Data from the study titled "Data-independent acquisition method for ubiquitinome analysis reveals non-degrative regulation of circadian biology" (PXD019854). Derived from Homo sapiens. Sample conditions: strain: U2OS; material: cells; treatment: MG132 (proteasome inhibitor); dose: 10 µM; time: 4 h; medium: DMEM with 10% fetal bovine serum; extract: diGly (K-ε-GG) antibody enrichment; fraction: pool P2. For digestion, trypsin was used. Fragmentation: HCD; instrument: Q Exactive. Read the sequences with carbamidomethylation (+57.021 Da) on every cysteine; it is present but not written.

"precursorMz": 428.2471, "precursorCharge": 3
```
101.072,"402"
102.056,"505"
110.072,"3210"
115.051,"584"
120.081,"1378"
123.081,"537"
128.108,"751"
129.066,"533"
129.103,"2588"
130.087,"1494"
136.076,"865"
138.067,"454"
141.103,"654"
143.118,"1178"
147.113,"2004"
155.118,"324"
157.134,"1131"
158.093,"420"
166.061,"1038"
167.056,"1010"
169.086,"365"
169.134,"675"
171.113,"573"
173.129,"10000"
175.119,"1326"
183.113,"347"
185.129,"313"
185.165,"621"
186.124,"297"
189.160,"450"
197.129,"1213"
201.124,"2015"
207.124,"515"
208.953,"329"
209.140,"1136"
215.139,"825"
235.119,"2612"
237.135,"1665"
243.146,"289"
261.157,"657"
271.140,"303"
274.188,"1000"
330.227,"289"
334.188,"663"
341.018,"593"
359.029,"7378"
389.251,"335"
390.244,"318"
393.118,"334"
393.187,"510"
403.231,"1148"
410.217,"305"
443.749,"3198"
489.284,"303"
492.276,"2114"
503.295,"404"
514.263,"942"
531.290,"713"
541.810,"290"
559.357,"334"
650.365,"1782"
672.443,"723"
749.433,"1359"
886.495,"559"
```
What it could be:
  SIVPHVFK[+114.0429]NK, 99%
Mods: a diglycine remnant of ubiquitin on K8
Chemical formula: C59H95N17O15
Calculated monoisotopic mass: 1281.7194 Da
Precursor error: +0.1 ppm
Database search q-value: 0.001
Organism: Homo sapiens
Measured neutral mass: 1281.719 Da
Ion assignments: Imm-H (110.072), Imm-F (120.081), y1-H2O (129.103), y1-NH3 (130.087), y1 (147.113), internal-VP-CO (169.134), a2 (173.129), b2-H2O (183.113), internal-VP (197.129), b2 (201.124), internal-PH-CO (207.124), internal-HV-CO (209.140), internal-PH (235.119), internal-HV (237.135), y2-H2O (243.146), y2 (261.157), internal-VPH (334.188), y6++ (443.749), internal-VFK[+114.0429] (489.284), y7++ (492.276), y3 (503.295), y8++ (541.810), y4 (650.365), y5 (749.433), y6 (886.495)